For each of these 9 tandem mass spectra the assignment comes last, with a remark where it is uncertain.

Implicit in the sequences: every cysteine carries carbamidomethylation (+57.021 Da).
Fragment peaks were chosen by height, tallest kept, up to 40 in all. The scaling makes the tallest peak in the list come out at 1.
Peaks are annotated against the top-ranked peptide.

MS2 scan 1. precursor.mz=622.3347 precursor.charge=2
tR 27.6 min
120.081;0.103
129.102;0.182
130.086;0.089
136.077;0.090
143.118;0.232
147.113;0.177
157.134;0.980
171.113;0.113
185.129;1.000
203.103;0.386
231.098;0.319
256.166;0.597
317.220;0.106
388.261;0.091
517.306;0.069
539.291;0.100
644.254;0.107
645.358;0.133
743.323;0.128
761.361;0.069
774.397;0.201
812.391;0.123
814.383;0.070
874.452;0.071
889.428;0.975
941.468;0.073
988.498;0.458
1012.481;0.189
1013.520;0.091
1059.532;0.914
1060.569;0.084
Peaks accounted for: 129.102 is y1-H2O; 130.086 is y1-NH3; 143.118 is int. AV-CO; 147.113 is y1; 157.134 is a2; 171.113 is int. AV; 185.129 is b2; 256.166 is b3; 317.220 is y3; 645.358 is y6; 774.397 is y7; 889.428 is y8; 988.498 is y9; 1059.532 is y10
Candidates:
  ALAVDEQEAAVK: 0.90
Taxon: Homo sapiens
Neutral mass: 1242.655 Da

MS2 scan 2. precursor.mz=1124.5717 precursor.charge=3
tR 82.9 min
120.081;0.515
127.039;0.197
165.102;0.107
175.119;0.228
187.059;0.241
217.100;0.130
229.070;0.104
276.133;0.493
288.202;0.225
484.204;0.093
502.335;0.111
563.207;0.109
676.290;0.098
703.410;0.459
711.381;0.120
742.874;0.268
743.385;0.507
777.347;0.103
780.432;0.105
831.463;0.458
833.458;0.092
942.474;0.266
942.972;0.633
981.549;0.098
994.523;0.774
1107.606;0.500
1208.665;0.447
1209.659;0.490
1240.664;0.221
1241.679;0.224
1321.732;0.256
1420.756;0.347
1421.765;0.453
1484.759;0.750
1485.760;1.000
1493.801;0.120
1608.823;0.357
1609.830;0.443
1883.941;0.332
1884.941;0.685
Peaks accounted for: 120.081 is immonium F; 175.119 is y1; 288.202 is y2; 502.335 is y4; 703.410 is y6; 831.463 is y7; 942.474 is y16 2+; 994.523 is y8; 1107.606 is y9; 1208.665 is y10; 1209.659 is y10 13C; 1321.732 is y11; 1493.801 is y13; 1608.823 is y14; 1609.830 is y14 13C; 1883.941 is y16; 1884.941 is y16 13C
Candidates:
  (ac)-SLKASCLYGQLPKFQDGDLTLYQSNTILR: 0.90
Taxon: Homo sapiens
Neutral mass: 3370.693 Da

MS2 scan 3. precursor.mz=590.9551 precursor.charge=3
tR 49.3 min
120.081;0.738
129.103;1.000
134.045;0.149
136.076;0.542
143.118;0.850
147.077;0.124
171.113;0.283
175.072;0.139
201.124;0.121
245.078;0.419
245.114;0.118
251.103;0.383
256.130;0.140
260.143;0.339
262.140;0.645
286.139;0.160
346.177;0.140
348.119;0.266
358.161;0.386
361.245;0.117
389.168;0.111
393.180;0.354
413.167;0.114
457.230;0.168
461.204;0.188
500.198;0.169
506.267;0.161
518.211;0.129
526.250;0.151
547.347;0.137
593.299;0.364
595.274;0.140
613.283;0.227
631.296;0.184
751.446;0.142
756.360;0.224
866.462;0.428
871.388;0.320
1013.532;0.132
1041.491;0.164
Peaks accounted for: 134.045 is y1; 136.076 is immonium Y; 147.077 is a2; 175.072 is b2; 245.114 is y2-NH3; 256.130 is b3-H2O; 262.140 is y2; 286.139 is int. GID; 358.161 is int. DEL; 389.168 is b4; 393.180 is y3; 457.230 is int. VDEL; 500.198 is b5-H2O; 506.267 is y4; 518.211 is b5; 593.299 is y5; 613.283 is b6-H2O; 631.296 is b6; 756.360 is y6; 871.388 is y7; 1041.491 is y9
Candidates:
  SSVDELVGIDYSLMKD: 0.99
Taxon: Homo sapiens
Neutral mass: 1769.843 Da

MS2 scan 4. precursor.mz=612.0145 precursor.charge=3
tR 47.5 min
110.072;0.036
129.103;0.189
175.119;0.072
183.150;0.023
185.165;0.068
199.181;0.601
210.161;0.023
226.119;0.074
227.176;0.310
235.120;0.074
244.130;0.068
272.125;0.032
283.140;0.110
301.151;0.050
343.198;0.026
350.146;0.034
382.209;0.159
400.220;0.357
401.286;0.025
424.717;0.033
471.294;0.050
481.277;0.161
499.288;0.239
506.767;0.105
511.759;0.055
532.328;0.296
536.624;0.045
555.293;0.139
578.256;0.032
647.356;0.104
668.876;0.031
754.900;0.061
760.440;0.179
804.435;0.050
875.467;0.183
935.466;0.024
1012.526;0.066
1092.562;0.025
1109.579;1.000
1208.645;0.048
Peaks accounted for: 110.072 is immonium H; 175.119 is y1; 199.181 is a2; 227.176 is b2; 235.120 is int. PH; 244.130 is int. DK; 272.125 is int. VGD; 301.151 is int. GDK; 343.198 is int. DKV; 350.146 is int. PHD; 400.220 is int. VGDK; 401.286 is y3; 506.767 is y8 2+; 532.328 is y4; 536.624 is y14 3+; 555.293 is y9 2+; 578.256 is int. PHDLD; 647.356 is y5; 668.876 is y11 2+; 754.900 is y13 2+; 760.440 is y6; 804.435 is y14 2+; 875.467 is y7; 1012.526 is y8; 1092.562 is y9-NH3; 1109.579 is y9; 1208.645 is y10
Candidates:
  LLVGDKVPHDLDMLLR: 0.99
Taxon: Homo sapiens
Neutral mass: 1833.022 Da

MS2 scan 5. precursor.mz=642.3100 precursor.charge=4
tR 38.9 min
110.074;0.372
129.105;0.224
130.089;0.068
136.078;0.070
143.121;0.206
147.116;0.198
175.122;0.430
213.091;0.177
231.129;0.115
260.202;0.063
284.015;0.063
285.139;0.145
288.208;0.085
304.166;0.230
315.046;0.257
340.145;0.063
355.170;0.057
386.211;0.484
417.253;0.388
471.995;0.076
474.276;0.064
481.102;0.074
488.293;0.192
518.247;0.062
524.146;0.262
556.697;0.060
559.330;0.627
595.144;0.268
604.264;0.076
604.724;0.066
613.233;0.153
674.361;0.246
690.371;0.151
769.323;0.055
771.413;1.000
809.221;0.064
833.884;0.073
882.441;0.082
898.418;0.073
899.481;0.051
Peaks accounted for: 110.074 is immonium H; 175.122 is y1; 213.091 is int. PD; 304.166 is y2; 355.170 is int. PDAA; 386.211 is y7 2+; 417.253 is y3; 488.293 is y4; 559.330 is y5; 674.361 is y6; 771.413 is y7; 882.441 is y8-NH3; 899.481 is y8
Candidates:
  (carb)-RGEARKHWSDCLQQPDAALER: 0.90
Taxon: Homo sapiens
Neutral mass: 2565.211 Da

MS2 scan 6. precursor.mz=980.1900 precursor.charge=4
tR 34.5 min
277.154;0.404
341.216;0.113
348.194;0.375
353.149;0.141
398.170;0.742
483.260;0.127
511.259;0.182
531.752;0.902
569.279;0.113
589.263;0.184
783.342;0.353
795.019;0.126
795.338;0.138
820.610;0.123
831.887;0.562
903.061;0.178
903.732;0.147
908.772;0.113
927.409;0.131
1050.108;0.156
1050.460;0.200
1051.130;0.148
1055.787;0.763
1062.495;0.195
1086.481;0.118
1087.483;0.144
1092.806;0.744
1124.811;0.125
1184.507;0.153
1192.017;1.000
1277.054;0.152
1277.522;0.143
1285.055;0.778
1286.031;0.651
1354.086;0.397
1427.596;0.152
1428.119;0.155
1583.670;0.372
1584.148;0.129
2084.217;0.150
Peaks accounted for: 277.154 is int. YL; 348.194 is int. AYL; 398.170 is b3; 483.260 is a4; 511.259 is b4; 531.752 is y8 2+; 589.263 is y9 2+; 795.019 is y19 3+; 831.887 is y13 2+; 1062.495 is y8; 1192.017 is y19 2+; 1285.055 is y21 2+; 1583.670 is y26 2+
Candidates:
  YAYLLQPSQ(deam)FHGEPCNFSDKEVEDCVTNRPCR: 0.70
  YAYLLQ(deam)PSQFHGEPCNFSDKEVEDCVTNRPCR: 0.15
  YAYLLQPSQFHGEPCNFSDKEVEDCVTNRPCR isolated at M+1: 0.05
Neutral mass: 3916.731 Da

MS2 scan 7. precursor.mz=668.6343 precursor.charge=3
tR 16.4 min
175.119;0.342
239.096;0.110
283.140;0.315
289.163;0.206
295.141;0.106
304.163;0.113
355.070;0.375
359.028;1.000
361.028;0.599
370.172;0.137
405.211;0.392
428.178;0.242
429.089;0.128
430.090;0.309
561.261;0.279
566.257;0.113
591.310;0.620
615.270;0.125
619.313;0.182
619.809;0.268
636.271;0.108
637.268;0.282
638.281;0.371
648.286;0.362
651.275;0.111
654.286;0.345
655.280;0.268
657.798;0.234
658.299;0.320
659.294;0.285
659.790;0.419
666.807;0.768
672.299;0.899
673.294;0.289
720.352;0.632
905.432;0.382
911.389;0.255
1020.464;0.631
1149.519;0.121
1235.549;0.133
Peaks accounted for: 175.119 is y1; 283.140 is b3; 304.163 is y2; 370.172 is b4; 405.211 is y3; 428.178 is int. PSQD; 591.310 is y5; 654.286 is b7-H2O; 657.798 is y12-H2O 2+; 658.299 is y12-H2O 2+ 13C; 666.807 is y12 2+; 672.299 is b7; 720.352 is y6; 905.432 is y8; 1020.464 is y9; 1235.549 is y11
Candidates:
  PGQSSSQPSQDGQESVTER: 0.99
Taxon: Homo sapiens
Neutral mass: 2002.881 Da

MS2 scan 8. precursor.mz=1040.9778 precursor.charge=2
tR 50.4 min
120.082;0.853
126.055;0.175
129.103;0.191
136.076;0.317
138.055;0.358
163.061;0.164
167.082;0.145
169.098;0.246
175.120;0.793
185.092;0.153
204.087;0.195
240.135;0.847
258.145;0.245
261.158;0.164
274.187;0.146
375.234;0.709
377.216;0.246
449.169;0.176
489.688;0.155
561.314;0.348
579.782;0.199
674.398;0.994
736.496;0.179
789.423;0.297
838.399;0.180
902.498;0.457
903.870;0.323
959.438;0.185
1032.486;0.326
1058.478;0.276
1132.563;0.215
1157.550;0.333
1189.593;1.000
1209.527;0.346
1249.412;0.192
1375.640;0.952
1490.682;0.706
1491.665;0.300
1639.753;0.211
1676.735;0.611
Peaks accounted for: 120.082 is immonium F; 169.098 is b2-H2O; 175.120 is y1; 240.135 is b3-H2O; 258.145 is b3; 274.187 is y2; 375.234 is y3; 449.169 is int. FGED; 561.314 is y4; 674.398 is y5; 789.423 is y6; 902.498 is y7; 1132.563 is y9; 1189.593 is y10; 1375.640 is y12; 1490.682 is y13; 1676.735 is y15
Candidates:
  VSAFGEDGEGDDLDLWTVR: 0.99
Taxon: Homo sapiens
Neutral mass: 2079.941 Da

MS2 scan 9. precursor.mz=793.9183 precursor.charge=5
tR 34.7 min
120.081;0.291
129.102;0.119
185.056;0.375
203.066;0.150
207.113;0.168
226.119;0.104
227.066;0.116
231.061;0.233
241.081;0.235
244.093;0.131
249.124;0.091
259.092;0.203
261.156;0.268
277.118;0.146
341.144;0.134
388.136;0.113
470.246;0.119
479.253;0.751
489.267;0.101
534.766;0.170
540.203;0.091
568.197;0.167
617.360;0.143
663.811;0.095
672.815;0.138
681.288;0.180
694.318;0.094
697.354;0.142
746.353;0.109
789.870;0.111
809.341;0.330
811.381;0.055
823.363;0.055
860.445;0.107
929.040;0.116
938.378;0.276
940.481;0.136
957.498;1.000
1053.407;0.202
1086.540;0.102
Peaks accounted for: 120.081 is immonium F; 129.102 is y1-H2O; 226.119 is int. PGA; 227.066 is b2-H2O; 241.081 is int. EE-H2O; 244.093 is int. DQ; 249.124 is int. FE-CO; 259.092 is int. EE; 261.156 is y2; 277.118 is int. FE; 341.144 is int. PGAD; 388.136 is int. EEE; 470.246 is y9-H2O 2+; 479.253 is y9 2+; 489.267 is y4; 534.766 is y10-H2O 2+; 617.360 is y5; 663.811 is y12-H2O 2+; 672.815 is y12 2+; 694.318 is b6; 746.353 is y13 2+; 789.870 is y14 2+; 823.363 is b7; 860.445 is y8; 938.378 is b8; 940.481 is y9-NH3; 957.498 is y9; 1086.540 is y10
Candidates:
  DEAHLQEDQGEEECFHDCSASFEEEPGADKVENK: 0.90
Taxon: Homo sapiens
Neutral mass: 3964.555 Da

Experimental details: The sample analysed here came from Homo sapiens. Peptides were fragmented with HCD.